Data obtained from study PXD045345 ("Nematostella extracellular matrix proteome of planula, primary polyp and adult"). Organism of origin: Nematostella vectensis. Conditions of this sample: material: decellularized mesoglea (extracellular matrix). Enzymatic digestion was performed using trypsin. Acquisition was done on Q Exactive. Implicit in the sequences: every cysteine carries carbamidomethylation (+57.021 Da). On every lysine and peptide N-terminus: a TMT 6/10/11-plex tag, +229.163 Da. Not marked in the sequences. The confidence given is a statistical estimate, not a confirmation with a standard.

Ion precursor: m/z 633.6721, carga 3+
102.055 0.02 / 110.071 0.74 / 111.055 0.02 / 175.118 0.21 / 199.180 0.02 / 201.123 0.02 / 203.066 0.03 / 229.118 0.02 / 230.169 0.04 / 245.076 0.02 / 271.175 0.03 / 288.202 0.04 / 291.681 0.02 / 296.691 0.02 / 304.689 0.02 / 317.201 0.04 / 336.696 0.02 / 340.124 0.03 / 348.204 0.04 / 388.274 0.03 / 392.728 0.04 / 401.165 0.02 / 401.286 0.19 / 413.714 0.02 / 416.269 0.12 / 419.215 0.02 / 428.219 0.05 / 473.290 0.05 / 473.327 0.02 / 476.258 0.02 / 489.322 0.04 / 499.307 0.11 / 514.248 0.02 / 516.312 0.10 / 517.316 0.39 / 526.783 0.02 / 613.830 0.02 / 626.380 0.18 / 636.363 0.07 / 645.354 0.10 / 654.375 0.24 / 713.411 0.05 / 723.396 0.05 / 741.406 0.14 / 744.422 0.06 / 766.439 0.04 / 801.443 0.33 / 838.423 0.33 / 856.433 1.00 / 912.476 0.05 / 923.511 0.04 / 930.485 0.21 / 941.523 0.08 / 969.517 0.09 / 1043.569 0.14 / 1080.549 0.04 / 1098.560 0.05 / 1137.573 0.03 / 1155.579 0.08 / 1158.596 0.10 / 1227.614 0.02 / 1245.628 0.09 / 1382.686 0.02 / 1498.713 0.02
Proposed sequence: SVTHSDLEGVEDIIR
How sure: confident, 99%
Could also be: none close
Mods: only the fixed ones
Chemical formula: C78[13C]4H136N21[15N]O29
Calculated mass: 1897.9948 Da
Mass error: -0.2 ppm
Intensity explained: 92%
Cleavages seen: 14 of 14
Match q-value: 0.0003
Species: Nematostella vectensis
Assigned peaks: [(175.118, "y1"), (288.202, "y2"), (401.286, "y3"), (516.312, "y4"), (645.354, "y5"), (744.422, "y6"), (801.443, "y7"), (930.485, "y8"), (1043.569, "y9"), (1158.596, "y10"), (1245.628, "y11"), (1382.686, "y12"), (317.201, "b1"), (416.269, "b2"), (517.316, "b3"), (654.375, "b4"), (741.406, "b5"), (856.433, "b6"), (969.517, "b7"), (1098.560, "b8"), (1155.579, "b9"), (1498.713, "b12"), (271.175, "y2-NH3"), (912.476, "y8-H2O"), (1227.614, "y11-H2O"), (499.307, "b3-H2O"), (636.363, "b4-H2O"), (723.396, "b5-H2O"), (838.423, "b6-H2O"), (476.258, "b7-H2O++"), (1080.549, "b8-H2O"), (1137.573, "b9-H2O"), (388.274, "a2"), (489.322, "a3"), (626.380, "a4"), (713.411, "a5"), (941.523, "a7"), (201.123, "internal-VT"), (203.066, "internal-SD"), (229.118, "internal-DL"), (245.076, "internal-ED"), (340.124, "internal-HSD"), (401.165, "internal-GVED"), (102.055, "immonium E"), (110.071, "immonium H"), (230.169, "intact tag")]